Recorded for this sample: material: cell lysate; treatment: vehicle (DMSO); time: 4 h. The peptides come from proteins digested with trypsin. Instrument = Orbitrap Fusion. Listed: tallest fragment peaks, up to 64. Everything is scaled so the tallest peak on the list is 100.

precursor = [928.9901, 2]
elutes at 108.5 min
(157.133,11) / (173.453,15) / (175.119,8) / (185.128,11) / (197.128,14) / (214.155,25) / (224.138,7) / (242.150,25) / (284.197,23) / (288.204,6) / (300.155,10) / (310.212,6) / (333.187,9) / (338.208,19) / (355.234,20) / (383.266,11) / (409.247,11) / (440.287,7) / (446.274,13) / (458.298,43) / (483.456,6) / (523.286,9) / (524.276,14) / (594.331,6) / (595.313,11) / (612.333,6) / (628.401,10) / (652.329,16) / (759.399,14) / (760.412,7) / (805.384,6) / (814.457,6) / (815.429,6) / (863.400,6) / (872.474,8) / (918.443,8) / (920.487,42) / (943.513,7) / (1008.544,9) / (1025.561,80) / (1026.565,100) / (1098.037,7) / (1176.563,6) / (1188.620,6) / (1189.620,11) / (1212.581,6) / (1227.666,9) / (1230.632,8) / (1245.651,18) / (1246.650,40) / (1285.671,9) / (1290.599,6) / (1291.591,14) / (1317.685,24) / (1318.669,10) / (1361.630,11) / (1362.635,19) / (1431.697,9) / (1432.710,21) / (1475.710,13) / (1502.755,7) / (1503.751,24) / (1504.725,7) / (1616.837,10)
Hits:
1. QLLADAGYPNGEGLPTLK - 0.99
Modifications: none
Precursor error: -1.3 ppm
Intensity explained: 56%
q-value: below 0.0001
From protein: ABC transporter, substrate-binding protein, family 5 (CLOSTASPAR_05381, C0D7Y4)
Protein positions: 380-397
Species: [Clostridium] asparagiforme
Measured neutral mass: 1855.966 Da
Residues the ladder does not order: Q1-L2, D5-A6, P9-N10, G11-E12, G13-L14, P15-K18
Peak identities: 458.298 (y4); 628.401 (y6); 814.457 (y8); 1025.561 (y10); 1188.620 (y11); 1245.651 (y12); 1431.697 (y14); 1502.755 (y15); 242.150 (b2); 355.234 (b3); 612.333 (b6); 440.287 (y4-H2O); 1008.544 (y10-NH3); 224.138 (b2-H2O); 338.208 (b3-NH3); 409.247 (b4-NH3); 523.286 (b5-H2O); 524.276 (b5-NH3); 594.331 (b6-H2O); 595.313 (b6-NH3); 652.329 (b7-NH3); 214.155 (a2); 920.487 (parent-NH3^2); 157.133 (int(LA-CO)); 185.128 (int(LA)); 300.155 (int(LAD)); 1026.565 (y10+i)